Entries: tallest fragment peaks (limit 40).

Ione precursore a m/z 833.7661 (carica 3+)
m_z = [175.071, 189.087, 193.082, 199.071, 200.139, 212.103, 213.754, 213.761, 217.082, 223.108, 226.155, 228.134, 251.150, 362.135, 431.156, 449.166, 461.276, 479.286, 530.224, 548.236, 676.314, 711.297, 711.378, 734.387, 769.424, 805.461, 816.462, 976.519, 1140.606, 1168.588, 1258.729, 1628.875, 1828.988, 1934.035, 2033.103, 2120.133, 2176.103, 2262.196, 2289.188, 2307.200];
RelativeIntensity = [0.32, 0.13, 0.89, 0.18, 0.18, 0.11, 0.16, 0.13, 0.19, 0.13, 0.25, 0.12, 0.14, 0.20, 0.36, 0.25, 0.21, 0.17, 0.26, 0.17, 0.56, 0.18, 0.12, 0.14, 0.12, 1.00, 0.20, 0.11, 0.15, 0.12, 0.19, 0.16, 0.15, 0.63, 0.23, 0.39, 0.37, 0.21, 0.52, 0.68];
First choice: ESYSVYVYKVLKQVHPDTGISS
Probability: 0.90
Close rivals: -
Mods: none
Formula: C114H175N27O36
Calculated mass: 2498.2693 Da
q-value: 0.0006
Order taken from the database: E1-S2, Y6-L11, K12-H15, P16-I20
Matched peaks: 175.071: y2-H2O+; 189.087: a2+; 193.082: y2+; 199.071: b2-H2O+; 200.139: internal QV-CO; 217.082: b2+; 228.134: internal QV; 362.135: b3-H2O+; 449.166: b4-H2O+; 548.236: b5-H2O+; 676.314: y7+; 711.297: b6-H2O+; 1168.588: y11+; 1934.035: y17+; 2033.103: y18+; 2120.133: y19+; 2176.103: b19-H2O+; 2289.188: b20-H2O+; 2307.200: b20+

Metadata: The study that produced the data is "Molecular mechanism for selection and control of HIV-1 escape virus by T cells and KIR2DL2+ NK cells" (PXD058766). Organisms in this study: Homo sapiens and Human immunodeficiency virus 1. No protease was used to prepare these peptides. Run on Q Exactive HF.